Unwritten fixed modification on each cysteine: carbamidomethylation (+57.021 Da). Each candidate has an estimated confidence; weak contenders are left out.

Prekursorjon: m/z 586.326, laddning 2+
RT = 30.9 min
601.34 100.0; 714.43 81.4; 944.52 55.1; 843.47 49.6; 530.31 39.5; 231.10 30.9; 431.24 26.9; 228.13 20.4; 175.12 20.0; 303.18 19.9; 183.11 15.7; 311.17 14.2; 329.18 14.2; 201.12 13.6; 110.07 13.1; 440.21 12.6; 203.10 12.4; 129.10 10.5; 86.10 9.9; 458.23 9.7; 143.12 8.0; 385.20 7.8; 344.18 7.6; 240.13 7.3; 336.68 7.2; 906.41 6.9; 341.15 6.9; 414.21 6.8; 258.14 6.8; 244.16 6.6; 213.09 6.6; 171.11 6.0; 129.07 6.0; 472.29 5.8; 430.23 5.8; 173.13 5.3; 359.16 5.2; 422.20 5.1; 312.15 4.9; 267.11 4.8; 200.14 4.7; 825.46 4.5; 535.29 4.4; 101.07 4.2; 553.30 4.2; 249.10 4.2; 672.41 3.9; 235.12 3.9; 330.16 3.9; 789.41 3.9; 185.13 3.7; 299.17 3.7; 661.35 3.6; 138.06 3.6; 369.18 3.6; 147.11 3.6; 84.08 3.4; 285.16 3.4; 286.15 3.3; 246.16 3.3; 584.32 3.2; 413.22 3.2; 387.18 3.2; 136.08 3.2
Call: AGVTEIAVQGAR
Chance of being right: 0.99
Alternative assignments: none
Chemical formula: C49H86N16O17
Share of listed intensity explained: 83%
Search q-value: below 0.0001
From protein: 2-isopropylmalate synthase (leuA, Q0RDJ1)
Protein positions: 160-171
Taxon: Frankia alni
Precursor neutral mass: 1170.637 Da
Stretches of unproven order: A1-G2
Explained peaks: 175.12 is y1+ | 246.16 is y2+ | 303.18 is y3+ | 431.24 is y4+ | 530.31 is y5+ | 601.34 is y6+ | 714.43 is y7+ | 843.47 is y8+ | 944.52 is y9+ | 129.07 is b2+ | 228.13 is b3+ | 329.18 is b4+ | 458.23 is b5+ | 286.15 is y3-NH3+ | 414.21 is y4-NH3+ | 584.32 is y6-NH3+ | 825.46 is y8-H2O+ | 311.17 is b4-H2O+ | 440.21 is b5-H2O+ | 553.30 is b6-H2O+ | 101.07 is a2+ | 200.14 is a3+ | 430.23 is a5+ | 143.12 is int(AV-CO) | 171.11 is int(AV) | 173.13 is int(VT-CO) | 183.11 is int(VT-H2O) | 185.13 is int(IA) | 201.12 is int(VT) | 203.10 is int(TE-CO) | 213.09 is int(TE-H2O) | 231.10 is int(TE) | 240.13 is int(GVT-H2O) | 258.14 is int(GVT) | 285.16 is int(VQG) | 299.17 is int(AVQ) | 330.16 is int(VTE) | 344.18 is int(TEI) | 86.10 is immonium L/I

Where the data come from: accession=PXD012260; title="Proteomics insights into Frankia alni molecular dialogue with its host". Organism: Frankia alni ACN14a. Sample conditions: strain: ACN14a. Peptides were produced with trypsin as the protease. Tandem mass spectra were obtained on Q Exactive.